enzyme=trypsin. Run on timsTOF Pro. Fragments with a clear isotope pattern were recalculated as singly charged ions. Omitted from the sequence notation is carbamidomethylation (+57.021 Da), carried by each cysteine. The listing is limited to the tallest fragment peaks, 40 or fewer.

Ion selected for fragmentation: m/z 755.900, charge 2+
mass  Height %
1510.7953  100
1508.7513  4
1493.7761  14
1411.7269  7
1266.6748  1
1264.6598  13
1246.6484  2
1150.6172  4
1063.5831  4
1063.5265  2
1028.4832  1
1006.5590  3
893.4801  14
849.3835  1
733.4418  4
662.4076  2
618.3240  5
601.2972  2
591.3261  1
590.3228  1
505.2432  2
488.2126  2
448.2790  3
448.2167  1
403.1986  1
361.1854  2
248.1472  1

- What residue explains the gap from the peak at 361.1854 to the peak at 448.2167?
  The gap is 87.0313, which matches serine (S), residue mass 87.0320.

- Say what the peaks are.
  448.2790 (y4), 662.4076 (y5), 733.4418 (y6), 893.4801 (y7), 1006.5590 (y8), 1063.5831 (y9), 1150.6172 (y10), 1264.6598 (y11), 1411.7269 (y12), 361.1854 (b3), 448.2167 (b4), 505.2432 (b5), 618.3240 (b6), 849.3835 (b8), 1063.5265 (b9), 1246.6484 (y11-H2O), 488.2126 (b5-NH3), 601.2972 (b6-NH3), 1510.7953 (precursor)

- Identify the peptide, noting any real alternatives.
  VFNSGICAK(+86.04)SITK
ID confidence: fairly confident, 90%
Other possibilities: none

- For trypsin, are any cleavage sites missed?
  None.

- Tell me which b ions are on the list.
  b3, b4, b5, b6, b8 and b9.

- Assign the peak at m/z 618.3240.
  The annotation at m/z 618.3240 is b6, which stands for the first 6 residues (VFNSGI), charge 1+.